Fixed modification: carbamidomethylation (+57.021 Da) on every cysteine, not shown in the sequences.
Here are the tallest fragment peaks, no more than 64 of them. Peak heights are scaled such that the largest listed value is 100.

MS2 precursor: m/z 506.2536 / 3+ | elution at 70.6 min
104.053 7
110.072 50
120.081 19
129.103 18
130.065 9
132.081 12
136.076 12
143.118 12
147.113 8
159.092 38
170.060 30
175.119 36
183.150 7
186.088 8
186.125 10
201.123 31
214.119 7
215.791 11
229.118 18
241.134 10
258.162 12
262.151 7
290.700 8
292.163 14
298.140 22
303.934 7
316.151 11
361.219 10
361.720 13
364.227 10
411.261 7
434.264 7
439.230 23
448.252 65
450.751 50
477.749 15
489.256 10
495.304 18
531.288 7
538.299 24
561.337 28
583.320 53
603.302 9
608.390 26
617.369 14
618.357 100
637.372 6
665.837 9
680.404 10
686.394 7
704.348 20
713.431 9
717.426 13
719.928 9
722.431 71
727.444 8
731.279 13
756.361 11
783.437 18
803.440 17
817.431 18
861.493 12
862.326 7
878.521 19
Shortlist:
1. WVNYHLTNAGWR, very high, 99%
Molecular formula: C71H97N21O17 | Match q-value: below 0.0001 | Neutral mass: 1515.739 Da | Order not fixed by the main ion series: V2-Y4, A9-W11
Ions assigned: 175.119 -> y1; 489.256 -> y4; 603.302 -> y5; 704.348 -> y6; 817.431 -> y7; 477.749 -> y8 2+; 665.837 -> y11 2+; 258.162 -> a2; 110.072 -> Imm-H; 136.076 -> Imm-Y; 159.092 -> Imm-W

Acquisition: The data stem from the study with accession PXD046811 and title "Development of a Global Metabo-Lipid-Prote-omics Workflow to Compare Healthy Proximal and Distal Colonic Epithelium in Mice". This sample is of Mus musculus origin. Recorded for this sample: genotype: wild type; health: healthy. Digestion was done with trypsin. How were the spectra acquired? On Q Exactive HF-X, using HCD.